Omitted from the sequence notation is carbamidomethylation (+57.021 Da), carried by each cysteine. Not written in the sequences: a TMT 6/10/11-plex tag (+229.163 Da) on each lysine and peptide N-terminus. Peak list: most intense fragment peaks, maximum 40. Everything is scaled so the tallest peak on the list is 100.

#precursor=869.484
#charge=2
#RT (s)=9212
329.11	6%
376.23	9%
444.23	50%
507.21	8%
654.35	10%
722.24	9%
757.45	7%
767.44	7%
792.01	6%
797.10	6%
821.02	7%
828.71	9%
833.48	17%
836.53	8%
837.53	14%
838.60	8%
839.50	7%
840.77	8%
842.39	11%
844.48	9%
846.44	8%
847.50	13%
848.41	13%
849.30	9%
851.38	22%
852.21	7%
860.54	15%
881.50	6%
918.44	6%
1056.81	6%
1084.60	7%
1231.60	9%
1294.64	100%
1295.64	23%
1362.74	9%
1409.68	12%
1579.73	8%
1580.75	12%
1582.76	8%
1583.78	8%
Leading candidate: VDPTSQNLFMK
Reliability: very high
Chemical formula: C72[13C]8H130N16[15N]2O22S
Calculated mass: 1736.9537 Da
Share of listed intensity explained: 53%
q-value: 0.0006
From protein: SH3 and PX domain-containing protein 2B (Sh3pxd2b, A2AAY5)
Residues: 624-634
Protein's organism: Mus musculus
Peaks accounted for:
1294.64 y9
444.23 b2
1295.64 y9 isotope
860.54 precursor-H2O++
1409.68 y10
654.35 y3
376.23 y1
1362.74 b10
1231.60 b9
507.21 y2
1084.60 b8
767.44 y4
881.50 y5
329.11 b1

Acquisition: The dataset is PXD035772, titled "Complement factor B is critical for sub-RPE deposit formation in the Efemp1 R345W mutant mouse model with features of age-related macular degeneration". The sample was sourced from Mus musculus. The proteins were cleaved with trypsin. MS instrument: Orbitrap Fusion Lumos | fragmentation: CID. MS2 resolution: low (0.5 m/z tolerance).